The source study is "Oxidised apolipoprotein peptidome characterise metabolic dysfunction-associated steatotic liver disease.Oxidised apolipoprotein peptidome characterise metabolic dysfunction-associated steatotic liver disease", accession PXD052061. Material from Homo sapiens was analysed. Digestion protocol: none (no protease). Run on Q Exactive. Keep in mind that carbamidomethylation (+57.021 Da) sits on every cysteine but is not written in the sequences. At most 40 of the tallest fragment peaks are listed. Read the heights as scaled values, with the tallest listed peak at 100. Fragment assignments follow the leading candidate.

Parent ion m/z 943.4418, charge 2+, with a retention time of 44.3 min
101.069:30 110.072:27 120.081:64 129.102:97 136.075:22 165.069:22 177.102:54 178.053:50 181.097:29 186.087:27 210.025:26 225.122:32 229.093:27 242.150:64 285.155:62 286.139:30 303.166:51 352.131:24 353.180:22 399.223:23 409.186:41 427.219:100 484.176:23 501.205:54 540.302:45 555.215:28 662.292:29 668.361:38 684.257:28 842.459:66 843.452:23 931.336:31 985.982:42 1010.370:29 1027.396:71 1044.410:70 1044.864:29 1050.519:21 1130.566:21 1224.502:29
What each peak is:
m/z 303.166: y3 +QGV
m/z 842.459: y8
m/z 229.093: b2 +NN
m/z 501.205: b5 +SNA
m/z 931.336: b9
m/z 285.155: y3-18
m/z 286.139: y3-17
m/z 399.223: y4-17
m/z 484.176: b5-17
m/z 555.215: b6-17
m/z 684.257: b7-17
m/z 1027.396: b10-17
m/z 1224.502: b12-18
m/z 427.219: internal DLPT
m/z 540.302: internal PTVEL
m/z 668.361: internal PTVELQ
m/z 101.069: imm. Q
Best candidate: NNSNAAEDDLPTVELQGV (confidence 0.90)
Bonds covered: 5 of 17; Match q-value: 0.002; Neutral mass: 1884.869 Da; Residues whose order the peaks leave open: S3-A5, A6-D9, P11-L15, Q16-V18